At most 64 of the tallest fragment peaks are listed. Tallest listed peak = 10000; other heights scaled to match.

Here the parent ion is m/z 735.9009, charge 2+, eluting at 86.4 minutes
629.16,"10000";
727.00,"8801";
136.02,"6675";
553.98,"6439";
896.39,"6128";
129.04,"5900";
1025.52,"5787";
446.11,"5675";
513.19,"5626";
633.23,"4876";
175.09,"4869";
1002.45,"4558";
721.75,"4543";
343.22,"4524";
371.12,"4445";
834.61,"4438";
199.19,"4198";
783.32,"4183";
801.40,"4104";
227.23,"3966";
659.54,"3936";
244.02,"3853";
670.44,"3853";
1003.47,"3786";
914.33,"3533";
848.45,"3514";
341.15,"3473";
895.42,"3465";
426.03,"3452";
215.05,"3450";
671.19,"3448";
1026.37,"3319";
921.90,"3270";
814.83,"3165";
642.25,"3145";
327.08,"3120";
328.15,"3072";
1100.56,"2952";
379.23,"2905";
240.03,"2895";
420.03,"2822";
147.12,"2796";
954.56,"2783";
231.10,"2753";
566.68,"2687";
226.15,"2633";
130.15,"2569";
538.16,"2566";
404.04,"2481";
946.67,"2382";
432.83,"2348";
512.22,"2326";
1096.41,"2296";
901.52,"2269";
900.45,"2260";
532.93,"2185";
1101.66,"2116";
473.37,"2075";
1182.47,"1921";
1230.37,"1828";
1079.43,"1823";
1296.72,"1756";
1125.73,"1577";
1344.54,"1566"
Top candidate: (+42.01)-GDREAVLLEALSR [near certain]
PTMs: acetylation on the N-terminus
Formula: C62H107N19O22
Explained intensity: 37%
Backbone bonds with an ion: 9 of 12
Observed mass: 1469.787 Da
What each peak is: 175.09 y1 +R, 446.11 y4 +ALS, 801.40 y7 +LLE, 900.45 y8 +V, 1100.56 y10 +EA, 629.16 y11++ +R, 215.05 b2 +(+42.01)-GD, 371.12 b3 +R, 783.32 b7, 896.39 b8 +L, 1025.52 b9 +E, 513.19 b9++, 1096.41 b10 +A, 1296.72 b12 +LS, 954.56 y9-NH3, 1079.43 b10-NH3, 343.22 a3, 727.00 precursor-H2O++, 1026.37 b9 M+1, 1101.66 y10 M+1

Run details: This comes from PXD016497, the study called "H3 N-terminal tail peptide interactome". Sample species: Xenopus laevis. Conditions of this sample: material: egg extract; extract: biotinylated H3.3 N-terminal tail peptide pull-down, streptavidin beads. Proteins were proteolysed with trypsin. The instrument was Orbitrap Fusion, and the fragmentation method was HCD. The fragment scans are low resolution (about ±0.5 m/z).